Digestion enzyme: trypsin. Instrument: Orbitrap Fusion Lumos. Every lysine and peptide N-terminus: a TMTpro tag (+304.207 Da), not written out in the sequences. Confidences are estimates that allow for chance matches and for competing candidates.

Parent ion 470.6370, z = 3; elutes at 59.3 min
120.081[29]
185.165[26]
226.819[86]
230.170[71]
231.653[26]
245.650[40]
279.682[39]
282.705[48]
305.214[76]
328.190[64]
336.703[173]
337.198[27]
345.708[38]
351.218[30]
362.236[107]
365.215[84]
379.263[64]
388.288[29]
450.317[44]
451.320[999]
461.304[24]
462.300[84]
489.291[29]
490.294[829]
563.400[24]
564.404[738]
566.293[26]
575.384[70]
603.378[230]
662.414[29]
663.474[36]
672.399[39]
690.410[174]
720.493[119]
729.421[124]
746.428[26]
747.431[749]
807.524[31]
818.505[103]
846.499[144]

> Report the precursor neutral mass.
The calculation (m/z − 1.00728) × 3 returns 1408.889 Da.

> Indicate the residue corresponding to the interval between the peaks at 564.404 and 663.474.
Measured gap 99.070 versus residue mass 99.068: a match to valine (V).

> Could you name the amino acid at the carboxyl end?
Lysine, i.e. K.

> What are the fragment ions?
451.32  y1 +K
564.40  y2 +I
282.71  y2++
663.47  y3 +V
720.49  y4 +G
807.52  y5 +S
362.24  b1 +G
490.29  b2 +Q
603.38  b3 +L
690.41  b4 +S
747.43  b5 +G
846.50  b6 +V
672.40  b4-H2O
729.42  b5-H2O
462.30  a2
575.38  a3
662.41  a4
818.51  a6
305.21  intact tag

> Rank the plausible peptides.
GQLSGVIK
P(correct): 99%
Competing matches: none in contention

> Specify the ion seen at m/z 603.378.
For m/z 603.378, the assignment is b3: the first 3 residues (GQL), charge 1+.

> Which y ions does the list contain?
y1, y2, y3, y4 and y5.

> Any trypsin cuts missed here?
None.

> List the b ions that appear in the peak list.
b1, b2, b3, b4, b5 and b6.